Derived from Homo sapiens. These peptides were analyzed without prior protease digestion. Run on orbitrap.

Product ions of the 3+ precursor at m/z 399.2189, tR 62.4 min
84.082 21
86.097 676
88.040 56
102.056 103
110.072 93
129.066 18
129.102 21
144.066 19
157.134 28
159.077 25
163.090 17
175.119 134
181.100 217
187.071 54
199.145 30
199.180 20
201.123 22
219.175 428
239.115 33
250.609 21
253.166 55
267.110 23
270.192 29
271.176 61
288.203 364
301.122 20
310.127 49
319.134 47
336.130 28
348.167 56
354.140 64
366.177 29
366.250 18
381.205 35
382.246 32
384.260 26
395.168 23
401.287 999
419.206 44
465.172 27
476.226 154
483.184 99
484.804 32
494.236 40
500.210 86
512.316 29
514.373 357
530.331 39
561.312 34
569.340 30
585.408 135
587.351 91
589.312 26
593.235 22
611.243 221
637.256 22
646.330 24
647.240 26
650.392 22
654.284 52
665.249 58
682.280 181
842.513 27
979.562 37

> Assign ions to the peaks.
288.203 y2 +RL
401.287 y3 +L
514.373 y4 +I
585.408 y5 +A
842.513 y7 +EQ
979.562 y8 +H
354.140 b3 +DTH
483.184 b4 +E
611.243 b5 +Q
682.280 b6 +A
270.192 y2-18
271.176 y2-17
384.260 y3-17
336.130 b3-18
465.172 b4-18
593.235 b5-18
665.249 b6-17
88.040 a1
654.284 a6
239.115 int TH
267.110 int HE
395.168 int HEQ
86.097 imm(L/I)
102.056 imm(E)
110.072 imm(H)

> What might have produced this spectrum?
DTHEQAILRL (0.99)

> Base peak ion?
m/z 401.287 is due to y3, that is, the last 3 residues (LRL), charge 1+.

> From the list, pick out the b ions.
b3, b4, b5 and b6.

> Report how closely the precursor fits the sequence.
Referenced to the computed m/z of 399.2192, the error is -0.7 ppm.

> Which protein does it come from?
Dolichyl-diphosphooligosaccharide--protein glycosyltransferase subunit 2 (RPN2, P04844), residues 281 to 290.